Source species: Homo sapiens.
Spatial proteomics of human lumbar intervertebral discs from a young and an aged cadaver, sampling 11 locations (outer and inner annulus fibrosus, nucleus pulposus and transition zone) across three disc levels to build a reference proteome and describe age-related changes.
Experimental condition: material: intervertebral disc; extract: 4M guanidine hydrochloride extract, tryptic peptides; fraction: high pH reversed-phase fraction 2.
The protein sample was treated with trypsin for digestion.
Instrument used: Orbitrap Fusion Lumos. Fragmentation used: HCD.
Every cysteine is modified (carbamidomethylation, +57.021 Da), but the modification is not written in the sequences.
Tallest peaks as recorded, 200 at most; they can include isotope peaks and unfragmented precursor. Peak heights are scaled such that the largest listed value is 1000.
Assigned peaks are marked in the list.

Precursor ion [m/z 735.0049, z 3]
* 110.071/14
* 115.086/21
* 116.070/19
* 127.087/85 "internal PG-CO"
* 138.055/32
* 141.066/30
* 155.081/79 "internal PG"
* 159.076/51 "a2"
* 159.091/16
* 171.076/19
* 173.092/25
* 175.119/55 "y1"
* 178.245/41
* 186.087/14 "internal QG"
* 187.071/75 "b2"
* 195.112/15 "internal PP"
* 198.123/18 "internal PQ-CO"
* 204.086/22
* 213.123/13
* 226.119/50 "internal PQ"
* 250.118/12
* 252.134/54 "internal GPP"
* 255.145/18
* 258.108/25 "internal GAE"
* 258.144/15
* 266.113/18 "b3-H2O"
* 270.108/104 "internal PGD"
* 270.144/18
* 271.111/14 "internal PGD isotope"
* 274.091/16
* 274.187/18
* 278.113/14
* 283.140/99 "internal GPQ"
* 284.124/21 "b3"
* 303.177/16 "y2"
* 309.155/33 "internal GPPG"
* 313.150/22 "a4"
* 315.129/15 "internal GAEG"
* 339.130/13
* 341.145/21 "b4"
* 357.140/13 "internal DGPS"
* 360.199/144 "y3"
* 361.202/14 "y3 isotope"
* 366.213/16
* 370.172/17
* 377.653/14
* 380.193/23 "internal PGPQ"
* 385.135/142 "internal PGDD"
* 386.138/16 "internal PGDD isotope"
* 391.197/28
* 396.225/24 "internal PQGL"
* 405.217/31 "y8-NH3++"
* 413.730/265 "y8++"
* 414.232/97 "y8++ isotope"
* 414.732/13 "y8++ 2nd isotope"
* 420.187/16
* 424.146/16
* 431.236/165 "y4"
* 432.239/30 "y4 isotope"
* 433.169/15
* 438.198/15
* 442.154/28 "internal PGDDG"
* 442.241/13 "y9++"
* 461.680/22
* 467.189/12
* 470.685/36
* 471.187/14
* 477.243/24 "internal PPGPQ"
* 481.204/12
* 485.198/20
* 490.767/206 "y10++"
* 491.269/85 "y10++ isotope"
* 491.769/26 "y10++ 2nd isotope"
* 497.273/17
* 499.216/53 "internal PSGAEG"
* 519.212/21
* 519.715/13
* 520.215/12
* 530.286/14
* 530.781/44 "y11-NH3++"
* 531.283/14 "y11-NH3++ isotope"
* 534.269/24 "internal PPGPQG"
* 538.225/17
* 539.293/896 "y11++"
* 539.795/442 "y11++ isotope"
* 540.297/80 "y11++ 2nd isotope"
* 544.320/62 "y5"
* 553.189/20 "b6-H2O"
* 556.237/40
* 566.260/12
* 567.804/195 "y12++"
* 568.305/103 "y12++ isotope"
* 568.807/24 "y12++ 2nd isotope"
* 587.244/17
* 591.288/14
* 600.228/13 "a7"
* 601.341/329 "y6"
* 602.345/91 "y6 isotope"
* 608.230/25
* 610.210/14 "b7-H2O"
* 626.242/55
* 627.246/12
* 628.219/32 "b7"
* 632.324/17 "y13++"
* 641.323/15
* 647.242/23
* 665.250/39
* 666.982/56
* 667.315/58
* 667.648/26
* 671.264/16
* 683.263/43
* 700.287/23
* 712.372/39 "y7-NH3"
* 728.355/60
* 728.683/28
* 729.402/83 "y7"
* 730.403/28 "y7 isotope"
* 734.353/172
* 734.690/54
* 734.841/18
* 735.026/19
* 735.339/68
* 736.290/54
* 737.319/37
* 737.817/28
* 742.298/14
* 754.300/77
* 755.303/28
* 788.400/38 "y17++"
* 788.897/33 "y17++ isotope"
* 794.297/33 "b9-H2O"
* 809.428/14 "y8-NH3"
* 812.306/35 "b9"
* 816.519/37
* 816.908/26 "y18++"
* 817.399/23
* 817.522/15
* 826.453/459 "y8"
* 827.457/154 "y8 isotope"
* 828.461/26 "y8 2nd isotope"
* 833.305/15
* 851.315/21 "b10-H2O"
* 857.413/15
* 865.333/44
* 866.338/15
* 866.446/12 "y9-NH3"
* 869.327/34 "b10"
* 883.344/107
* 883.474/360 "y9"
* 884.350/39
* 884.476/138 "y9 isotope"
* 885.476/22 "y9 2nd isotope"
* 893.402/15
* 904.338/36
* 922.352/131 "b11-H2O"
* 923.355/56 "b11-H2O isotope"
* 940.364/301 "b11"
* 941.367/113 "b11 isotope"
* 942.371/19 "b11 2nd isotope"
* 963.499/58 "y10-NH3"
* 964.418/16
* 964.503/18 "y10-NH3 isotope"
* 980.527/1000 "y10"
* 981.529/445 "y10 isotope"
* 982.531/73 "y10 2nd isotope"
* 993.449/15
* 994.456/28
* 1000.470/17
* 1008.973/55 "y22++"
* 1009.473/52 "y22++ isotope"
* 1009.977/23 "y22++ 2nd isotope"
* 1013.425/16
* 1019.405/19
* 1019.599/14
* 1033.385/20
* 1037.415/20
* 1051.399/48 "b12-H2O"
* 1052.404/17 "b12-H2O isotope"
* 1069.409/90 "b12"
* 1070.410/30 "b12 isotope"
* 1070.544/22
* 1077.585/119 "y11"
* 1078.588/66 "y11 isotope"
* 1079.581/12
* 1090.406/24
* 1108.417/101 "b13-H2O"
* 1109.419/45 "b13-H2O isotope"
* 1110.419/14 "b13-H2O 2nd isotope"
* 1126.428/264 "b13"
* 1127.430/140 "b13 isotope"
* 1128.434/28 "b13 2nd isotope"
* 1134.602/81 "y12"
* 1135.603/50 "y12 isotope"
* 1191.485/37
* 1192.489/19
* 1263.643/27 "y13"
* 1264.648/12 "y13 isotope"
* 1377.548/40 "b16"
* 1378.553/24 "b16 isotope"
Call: GEPGDDGPSGAEGPPGPQGLAGQR
Assignment confidence: 0.99
Modifications: none; Formula: C90H139N29O36; Monoisotopic mass: 2201.9938 Da; Error: -0.4 ppm; Matched intensity: 80%; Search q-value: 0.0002; Protein match: Collagen alpha-1(II) chain (COL2A1, P02458); Residues: 957-980; Species: Homo sapiens; Measured neutral mass: 2201.993 Da; Order not fixed by the main ion series: G1-E2, P8-S9